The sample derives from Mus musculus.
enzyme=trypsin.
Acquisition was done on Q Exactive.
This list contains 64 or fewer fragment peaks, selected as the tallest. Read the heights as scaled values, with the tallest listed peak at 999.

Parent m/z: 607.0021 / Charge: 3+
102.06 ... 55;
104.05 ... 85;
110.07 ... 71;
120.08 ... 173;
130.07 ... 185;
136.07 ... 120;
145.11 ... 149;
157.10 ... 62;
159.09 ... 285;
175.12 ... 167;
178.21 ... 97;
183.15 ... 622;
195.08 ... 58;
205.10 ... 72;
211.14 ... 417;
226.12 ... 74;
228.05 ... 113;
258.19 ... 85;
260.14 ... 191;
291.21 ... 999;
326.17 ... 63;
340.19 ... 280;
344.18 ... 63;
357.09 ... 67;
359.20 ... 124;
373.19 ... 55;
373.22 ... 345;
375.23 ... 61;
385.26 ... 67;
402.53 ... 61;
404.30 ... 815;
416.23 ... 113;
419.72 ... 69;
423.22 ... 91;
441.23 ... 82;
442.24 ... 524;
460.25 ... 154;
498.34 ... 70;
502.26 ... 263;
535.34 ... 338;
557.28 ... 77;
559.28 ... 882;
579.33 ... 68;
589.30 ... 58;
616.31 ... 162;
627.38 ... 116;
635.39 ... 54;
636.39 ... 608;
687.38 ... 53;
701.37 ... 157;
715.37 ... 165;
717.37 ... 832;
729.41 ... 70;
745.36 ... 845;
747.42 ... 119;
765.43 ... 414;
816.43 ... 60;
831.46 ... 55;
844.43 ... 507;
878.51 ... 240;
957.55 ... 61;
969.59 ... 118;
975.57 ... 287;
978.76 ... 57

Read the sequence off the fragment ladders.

Precursor: m/z 607.0021; charge: 3+; neutral mass: 1817.984 Da.

From a start of water plus a proton (19.018), the y ions read from the C-terminal end:
y1 291.21: +272.19 = K(+144.10)
y2 404.30: +113.09 = L/I
y3 535.34: +131.04 = M
y4 636.39: +101.05 = T
y5 765.43: +129.04 = E
y6 878.51: +113.08 = L/I
y7 975.57: +97.06 = P
The last y ion falls 843.42 short of MH+, which corresponds to residues not identified by this step

b ions read from the N-terminal end; the starting point is a proton (1.007):
b1 258.19: +257.18 = L/I with the terminal +144.10
b2 373.22: +115.03 = D
b3 502.26: +129.04 = E
b4 559.28: +57.02 = G
b5 745.36: +186.08 = W
b6 844.43: +99.07 = V

Peptide match [iTRAQ4plex]-LDEGWVPLETMIK[iTRAQ4plex]; calc. mass 1817.984 Da. The ladders do not distinguish L from I.

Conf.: almost certain
Interpreted peaks:
102.06 → imm. E
104.05 → imm. M
145.11 → cleaved tag
159.09 → imm. W
183.15 → PL-CO internal
211.14 → PL internal
258.19 → b1
291.21 → y1
326.17 → LET-H2O internal
340.19 → PLE internal
344.18 → LET internal
373.22 → b2
404.30 → y2
441.23 → PLET internal
502.26 → b3
535.34 → y3
559.28 → b4
636.39 → y4
715.37 → y11-NH3 2+
717.37 → a5
745.36 → b5
747.42 → y5-H2O
765.43 → y5
816.43 → a6
844.43 → b6
878.51 → y6
957.55 → y7-H2O
975.57 → y7